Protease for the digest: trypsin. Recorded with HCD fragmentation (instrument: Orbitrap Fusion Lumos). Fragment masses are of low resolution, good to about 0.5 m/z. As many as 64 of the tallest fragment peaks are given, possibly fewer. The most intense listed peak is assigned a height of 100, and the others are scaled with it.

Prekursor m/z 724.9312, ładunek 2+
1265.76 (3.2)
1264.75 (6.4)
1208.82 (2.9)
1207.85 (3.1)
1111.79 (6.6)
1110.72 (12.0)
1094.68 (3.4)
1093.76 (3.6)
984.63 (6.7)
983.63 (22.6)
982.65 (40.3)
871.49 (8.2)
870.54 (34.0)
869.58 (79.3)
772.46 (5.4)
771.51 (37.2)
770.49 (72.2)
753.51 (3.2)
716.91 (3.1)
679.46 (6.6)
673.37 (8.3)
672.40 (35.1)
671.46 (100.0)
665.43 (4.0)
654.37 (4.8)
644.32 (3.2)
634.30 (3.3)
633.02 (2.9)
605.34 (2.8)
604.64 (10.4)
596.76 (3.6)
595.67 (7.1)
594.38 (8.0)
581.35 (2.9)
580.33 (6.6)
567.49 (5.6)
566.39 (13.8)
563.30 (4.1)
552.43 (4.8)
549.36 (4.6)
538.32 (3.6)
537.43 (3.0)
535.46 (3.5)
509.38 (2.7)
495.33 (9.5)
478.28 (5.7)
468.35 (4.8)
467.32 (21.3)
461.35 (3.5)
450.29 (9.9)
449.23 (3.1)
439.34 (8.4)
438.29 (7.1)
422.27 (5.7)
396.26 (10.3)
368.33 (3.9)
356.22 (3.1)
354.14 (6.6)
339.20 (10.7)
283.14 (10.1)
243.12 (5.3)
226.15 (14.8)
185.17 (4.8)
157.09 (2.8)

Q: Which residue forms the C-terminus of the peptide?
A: Residue: arginine (R).

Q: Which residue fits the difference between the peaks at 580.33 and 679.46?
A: That is a gap of 99.13, so it matches valine (V) (residue mass 99.07).

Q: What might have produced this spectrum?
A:
1. IAGPQLVVPITNAR (99%)

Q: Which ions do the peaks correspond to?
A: {"b2": 185.17, "b4": 339.20, "a5": 439.34, "b5-H2O": 449.23, "b5-NH3": 450.29, "y4": 461.35, "b5": 467.32, "b5 iso1": 468.35, "a6": 552.43, "b6-NH3": 563.30, "b6": 580.33, "b6 iso1": 581.35, "y11++": 604.64, "y12++": 633.02, "y6-NH3": 654.37, "y6": 671.46, "y6 iso1": 672.40, "b7": 679.46, "y7-NH3": 753.51, "y7": 770.49, "y7 iso1": 771.51, "y8": 869.58, "y8 iso1": 870.54, "y9": 982.65, "y9 iso1": 983.63, "y10-NH3": 1093.76, "y10": 1110.72, "y10 iso1": 1111.79, "y11": 1207.85, "y11 iso1": 1208.82, "y12": 1264.75, "y12 iso1": 1265.76}

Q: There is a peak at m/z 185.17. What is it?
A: m/z 185.17 is identified as b2, representing the first 2 residues (IA), charge 1+.

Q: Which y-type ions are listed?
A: y4, y6, y7, y8, y9, y10, y11 and y12.